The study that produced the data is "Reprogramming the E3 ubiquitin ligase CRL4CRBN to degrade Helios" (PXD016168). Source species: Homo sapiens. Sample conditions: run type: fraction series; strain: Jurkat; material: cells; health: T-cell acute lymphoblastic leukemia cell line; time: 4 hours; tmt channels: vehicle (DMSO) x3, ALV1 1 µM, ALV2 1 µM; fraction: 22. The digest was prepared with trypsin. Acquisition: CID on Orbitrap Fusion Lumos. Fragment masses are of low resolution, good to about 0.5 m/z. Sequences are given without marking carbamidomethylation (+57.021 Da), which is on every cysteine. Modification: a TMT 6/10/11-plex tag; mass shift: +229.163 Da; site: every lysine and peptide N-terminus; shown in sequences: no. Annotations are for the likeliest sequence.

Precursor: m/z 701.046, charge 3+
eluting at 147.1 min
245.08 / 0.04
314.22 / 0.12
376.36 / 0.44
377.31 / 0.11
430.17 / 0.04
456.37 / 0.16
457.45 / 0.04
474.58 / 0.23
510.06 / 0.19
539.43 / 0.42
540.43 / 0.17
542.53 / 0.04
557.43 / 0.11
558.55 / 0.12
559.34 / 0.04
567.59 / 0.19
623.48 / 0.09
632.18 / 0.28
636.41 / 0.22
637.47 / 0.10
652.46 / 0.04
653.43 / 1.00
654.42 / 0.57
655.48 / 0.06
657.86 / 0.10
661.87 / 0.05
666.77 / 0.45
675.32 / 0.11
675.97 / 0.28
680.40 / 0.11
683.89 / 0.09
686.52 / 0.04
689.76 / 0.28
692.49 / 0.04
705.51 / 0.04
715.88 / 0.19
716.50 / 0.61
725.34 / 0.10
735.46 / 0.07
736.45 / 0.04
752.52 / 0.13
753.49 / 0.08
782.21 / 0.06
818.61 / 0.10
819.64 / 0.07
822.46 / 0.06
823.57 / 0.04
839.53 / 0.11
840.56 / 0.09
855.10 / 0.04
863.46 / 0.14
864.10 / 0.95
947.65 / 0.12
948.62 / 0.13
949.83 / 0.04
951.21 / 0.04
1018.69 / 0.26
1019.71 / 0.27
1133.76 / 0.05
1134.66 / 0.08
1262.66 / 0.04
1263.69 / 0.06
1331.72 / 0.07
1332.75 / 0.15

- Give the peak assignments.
  y1 = 376.36 | y1 13C = 377.31 | b2 = 456.37 | b2 13C = 457.45 | b6^2+ = 474.58 | b7^2+ = 510.06 | y2 = 539.43 | y2 13C = 540.43 | y7^2+ = 542.53 | b3 = 557.43 | b8-18^2+ = 558.55 | b8^2+ = 567.59 | b9^2+ = 632.18 | y3-17 = 636.41 | y3-17 13C = 637.47 | y3 = 653.43 | y3 13C = 654.42 | b10-18^2+ = 666.77 | b10^2+ = 675.32 | b4-18 = 686.52 | b11-18^2+ = 715.88 | b11^2+ = 725.34 | y4-17 = 735.46 | y4-17 13C = 736.45 | y4 = 752.52 | y4 13C = 753.49 | b12^2+ = 782.21 | b5 = 818.61 | y5-17 = 822.46 | y5 = 839.53 | b13^2+ = 863.46 | b6 = 947.65 | b7 = 1018.69 | b8 = 1133.76 | b9 = 1262.66 | b10-18 = 1331.72 | b10-17 = 1332.75

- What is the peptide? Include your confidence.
  LITFNEADESVNYK
P(correct): 99%

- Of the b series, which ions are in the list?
  b2, b3, b5, b6, b7, b8, b9, b10, b11, b12 and b13.

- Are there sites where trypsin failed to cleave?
  None were missed.

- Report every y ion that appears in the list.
  y1, y2, y3, y4, y5 and y7.